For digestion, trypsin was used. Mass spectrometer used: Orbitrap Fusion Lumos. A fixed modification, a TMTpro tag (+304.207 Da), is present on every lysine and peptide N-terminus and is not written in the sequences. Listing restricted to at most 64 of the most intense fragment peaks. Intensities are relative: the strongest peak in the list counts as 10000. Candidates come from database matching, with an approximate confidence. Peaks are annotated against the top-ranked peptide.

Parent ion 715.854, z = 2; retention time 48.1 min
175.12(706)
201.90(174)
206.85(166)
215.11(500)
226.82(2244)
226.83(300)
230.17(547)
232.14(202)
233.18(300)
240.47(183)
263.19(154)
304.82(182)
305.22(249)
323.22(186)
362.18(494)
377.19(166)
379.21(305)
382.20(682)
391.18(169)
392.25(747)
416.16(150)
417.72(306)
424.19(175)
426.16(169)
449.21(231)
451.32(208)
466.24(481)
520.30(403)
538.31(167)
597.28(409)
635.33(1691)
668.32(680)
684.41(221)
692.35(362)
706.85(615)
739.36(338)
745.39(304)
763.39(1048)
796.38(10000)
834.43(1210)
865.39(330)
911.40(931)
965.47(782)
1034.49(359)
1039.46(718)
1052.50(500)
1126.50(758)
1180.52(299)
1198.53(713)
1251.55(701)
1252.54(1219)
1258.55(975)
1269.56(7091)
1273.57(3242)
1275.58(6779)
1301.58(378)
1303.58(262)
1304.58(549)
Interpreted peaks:
  796.38 y8
  635.33 b3
  834.43 b6
  763.39 b5
  911.40 y9
  965.47 b7
  392.25 b1
  1039.46 y10
  175.12 y1
  668.32 y6
  706.85 parent-H2O²⁺
  1052.50 b8
  215.11 y2-NH3
  362.18 y3-NH3
  466.24 y4
  597.28 y5
  520.30 b2
  692.35 b4
  1034.49 b8-H2O
  739.36 y7
  379.21 y3
  305.22 tag ion
  449.21 y4-NH3
  232.14 y2
Shortlist:
1. SQN[+0.9840]GAAMSFGR, 99%
Modifications: deamidation on N3 | Monoisotopic mass: 1429.6945 Da | Explained intensity: 44% | Bonds covered: 10 of 10 | Precursor neutral mass: 1429.693 Da | Residues the ladder does not order: none